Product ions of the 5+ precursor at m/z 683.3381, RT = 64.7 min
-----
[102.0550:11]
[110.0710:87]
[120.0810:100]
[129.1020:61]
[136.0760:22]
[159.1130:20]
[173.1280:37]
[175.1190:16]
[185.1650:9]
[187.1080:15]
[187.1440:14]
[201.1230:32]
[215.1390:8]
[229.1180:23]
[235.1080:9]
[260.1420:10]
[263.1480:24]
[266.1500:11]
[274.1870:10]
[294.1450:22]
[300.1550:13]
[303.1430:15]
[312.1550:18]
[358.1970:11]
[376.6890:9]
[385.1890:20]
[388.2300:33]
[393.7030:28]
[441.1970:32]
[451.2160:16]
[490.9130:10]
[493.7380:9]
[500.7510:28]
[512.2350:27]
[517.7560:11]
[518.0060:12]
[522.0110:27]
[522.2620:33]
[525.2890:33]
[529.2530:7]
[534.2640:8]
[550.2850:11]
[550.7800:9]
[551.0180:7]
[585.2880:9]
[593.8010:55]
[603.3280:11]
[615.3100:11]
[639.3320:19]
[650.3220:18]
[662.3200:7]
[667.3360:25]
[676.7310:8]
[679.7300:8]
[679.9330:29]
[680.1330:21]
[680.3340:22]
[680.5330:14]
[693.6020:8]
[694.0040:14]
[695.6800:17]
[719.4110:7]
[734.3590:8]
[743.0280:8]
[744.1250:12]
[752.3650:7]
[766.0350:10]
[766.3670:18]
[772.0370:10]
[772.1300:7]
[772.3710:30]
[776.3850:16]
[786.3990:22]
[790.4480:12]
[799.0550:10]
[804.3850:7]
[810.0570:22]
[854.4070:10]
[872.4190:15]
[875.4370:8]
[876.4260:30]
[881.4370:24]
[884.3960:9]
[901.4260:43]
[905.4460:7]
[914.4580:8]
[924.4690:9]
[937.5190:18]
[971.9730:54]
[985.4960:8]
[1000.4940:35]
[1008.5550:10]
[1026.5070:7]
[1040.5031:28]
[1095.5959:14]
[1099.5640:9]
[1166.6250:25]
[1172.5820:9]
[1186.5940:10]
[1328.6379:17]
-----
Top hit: [Gln->pyro-Glu]-QTVEAMKTILDDLRTEDHFSVVDFNHNVR (firm, 99%)
PTMs: cyclisation to pyroglutamate on the N-terminus | Chemical formula: C148H230N42O49S | Monoisotopic mass: 3411.6518 Da | Error: +0.7 ppm | Share of listed intensity explained: 71% | Cleavages seen: 21 of 28 | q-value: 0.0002 | Residues whose order the peaks leave open: Q1-V3, M6-K7, L13-E16
Peak labels:
102.0550  imm E
110.0710  imm H
120.0810  imm F
159.1130  SV-28 internal
173.1280  TV-28 internal
175.1190  y1
187.1080  SV internal
187.1440  TI-28 internal
201.1230  TV internal
215.1390  TI internal
229.1180  VE internal
235.1080  FS internal
260.1420  MK internal
263.1480  y4^2+
274.1870  y2
294.1450  b3-18
300.1550  VEA internal
312.1550  b3
385.1890  y6-17^2+
388.2300  y3
393.7030  y6^2+
441.1970  b4
451.2160  y7^2+
490.9130  y12^3+
500.7510  y8^2+
512.2350  b5
525.2890  y4
529.2530  y13^3+
550.2850  y9^2+
585.2880  y10-17^2+
593.8010  y10^2+
639.3320  y5
667.3360  y11^2+
679.7300  precursor-18^5+
679.9330  precursor-17^5+
680.1330  precursor-17^5+ M+1
680.3340  precursor-17^5+ M+2
680.5330  precursor-17^5+ M+3
694.0040  b18^3+
695.6800  y17^3+
743.0280  b19^3+
772.0370  b20^3+
772.3710  y19^3+
786.3990  y6
810.0570  y20^3+
854.4070  b8-18
872.4190  b8
876.4260  b23^3+
881.4370  y22^3+
884.3960  y7-17
901.4260  y7
914.4580  b16^2+
971.9730  b17^2+
985.4960  b9
1000.4940  y8
1040.5031  b18^2+
1099.5640  y9
1186.5940  y10
1328.6379  b12

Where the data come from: The proteins underwent trypsin digestion. The experiment used Q Exactive HF-X as its mass spectrometer.